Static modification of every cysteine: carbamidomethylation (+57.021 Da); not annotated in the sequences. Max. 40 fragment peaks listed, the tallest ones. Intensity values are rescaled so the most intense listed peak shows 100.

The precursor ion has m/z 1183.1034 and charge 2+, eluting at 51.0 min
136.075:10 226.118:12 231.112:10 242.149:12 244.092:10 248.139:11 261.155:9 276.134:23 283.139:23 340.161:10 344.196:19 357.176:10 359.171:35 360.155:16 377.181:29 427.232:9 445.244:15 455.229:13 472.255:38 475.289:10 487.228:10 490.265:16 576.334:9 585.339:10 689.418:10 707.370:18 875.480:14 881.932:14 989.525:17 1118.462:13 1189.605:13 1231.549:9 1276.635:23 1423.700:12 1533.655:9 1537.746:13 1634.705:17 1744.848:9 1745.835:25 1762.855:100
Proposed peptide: QFTLLPQNFSAENGELTNTLK, 99%
Modified residues: none | Formula: C105H165N27O35 | Precursor mass error: -1.6 ppm | Share of listed intensity explained: 71% | Bonds covered: 13 of 20 | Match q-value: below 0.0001 | Measured neutral mass: 2364.192 Da
Fragment matches: 226.12 int. PQ; 244.09 int. EN; 248.14 a2; 276.13 b2; 340.16 int. PQN; 359.17 b3-H2O; 360.16 b3-NH3; 377.18 b3; 472.26 b4-H2O; 475.29 y4; 487.23 int. PQNF; 490.27 b4; 576.33 y5; 585.34 b5-H2O; 689.42 y6; 875.48 y8; 881.93 y16(2+); 989.53 y9; 1189.61 y11; 1276.64 y12; 1423.70 y13; 1537.75 y14; 1744.85 y16-H2O; 1745.84 y16-NH3; 1762.86 y16

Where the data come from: The sample originates from Prevotella intermedia ATCC 25611 = DSM 20706. Experimental condition: strain: ATCC 25611. Digest: trypsin. Instrument = Orbitrap Fusion Lumos.